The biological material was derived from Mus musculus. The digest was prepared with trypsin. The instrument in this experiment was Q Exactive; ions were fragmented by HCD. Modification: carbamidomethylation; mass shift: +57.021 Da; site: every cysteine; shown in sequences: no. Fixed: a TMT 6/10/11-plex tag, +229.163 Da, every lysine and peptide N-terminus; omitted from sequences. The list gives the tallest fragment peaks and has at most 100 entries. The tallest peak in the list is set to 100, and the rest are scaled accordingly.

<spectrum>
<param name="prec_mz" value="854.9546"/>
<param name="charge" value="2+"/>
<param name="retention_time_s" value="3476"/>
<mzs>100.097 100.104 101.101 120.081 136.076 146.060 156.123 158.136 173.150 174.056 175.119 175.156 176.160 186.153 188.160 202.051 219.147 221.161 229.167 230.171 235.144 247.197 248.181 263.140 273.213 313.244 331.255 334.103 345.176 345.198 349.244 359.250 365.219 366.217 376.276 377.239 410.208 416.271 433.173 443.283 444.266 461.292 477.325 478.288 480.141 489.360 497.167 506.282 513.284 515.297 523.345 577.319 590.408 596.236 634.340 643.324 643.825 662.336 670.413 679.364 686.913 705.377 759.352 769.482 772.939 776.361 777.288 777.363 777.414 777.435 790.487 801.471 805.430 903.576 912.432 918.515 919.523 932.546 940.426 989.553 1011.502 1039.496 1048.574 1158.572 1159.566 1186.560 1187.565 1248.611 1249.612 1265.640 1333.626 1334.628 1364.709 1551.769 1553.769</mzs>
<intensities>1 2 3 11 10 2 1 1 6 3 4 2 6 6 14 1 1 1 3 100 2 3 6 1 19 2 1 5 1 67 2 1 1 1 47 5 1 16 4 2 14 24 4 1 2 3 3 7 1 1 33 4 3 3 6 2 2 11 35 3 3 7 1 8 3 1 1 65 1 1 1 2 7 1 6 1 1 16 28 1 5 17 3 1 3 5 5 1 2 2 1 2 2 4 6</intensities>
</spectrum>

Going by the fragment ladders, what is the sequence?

With a charge of 2+, the precursor at m/z 854.9546 amounts to 1707.895 Da as a neutral molecule.

y ladder (C-terminus first), start = water + proton (19.018):
y1 376.276: +357.258 = K(+229.16)
y2 523.345: +147.069 = F
y3 670.413: +147.068 = F
y4 769.482: +99.069 = V
y5 932.546: +163.064 = Y
y 1265.640: +333.094 = a gap (residues unknown)
y 1364.709: +99.069 = V
Subtract the last y ion from the whole peptide (MH+): 344.19 = D with the terminal +229.16

The b series is read from the N-terminus and starts from a proton (1.007):
b1 345.198: +344.191 = D with the terminal +229.16
b2 444.266: +99.068 = V
b 662.336: +218.070 = a gap that could be A + M(+15.99), or M + S
b 777.363: +115.027 = D
b 940.426: +163.063 = Y
b 1039.496: +99.070 = V
b 1186.560: +147.064 = F
b 1333.626: +147.066 = F
Subtracting water and the last b ion from MH+: 357.27 = K(+229.16)

Sequence with mass gaps: DV<218.070>DYVFFK.

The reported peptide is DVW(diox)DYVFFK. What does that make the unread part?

- W(diox): calculated 218.069, observed 218.070
The peptide's calculated mass is 1707.891 Da.

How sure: high, 90%
What each peak is: 230.17 is whole tag | 345.20 is b1 | 777.36 is b4 | 376.28 is y1 | 670.41 is y3 | 523.35 is y2 | 940.43 is b5 | 1039.50 is b6 | 416.27 is a2 | 932.55 is y5 | 444.27 is b2 | 662.34 is b3 | 120.08 is imm F | 136.08 is imm Y | 769.48 is y4 | 634.34 is a3 | 912.43 is a5 | 1187.57 is b7 13C | 1011.50 is a6 | 334.10 is int(W(diox)D) | 1186.56 is b7 | 433.17 is int(VW(diox)D) | 497.17 is int(W(diox)DY) | 596.24 is int(VW(diox)DY) | 1364.71 is y8 | 1265.64 is y7 | 235.14 is int(YV-CO) | 1158.57 is a7 | 1333.63 is b8 | 1248.61 is y7-NH3 | 759.35 is b4-H2O | 359.25 is y1-NH3 | 263.14 is int(YV) | 410.21 is int(YVF)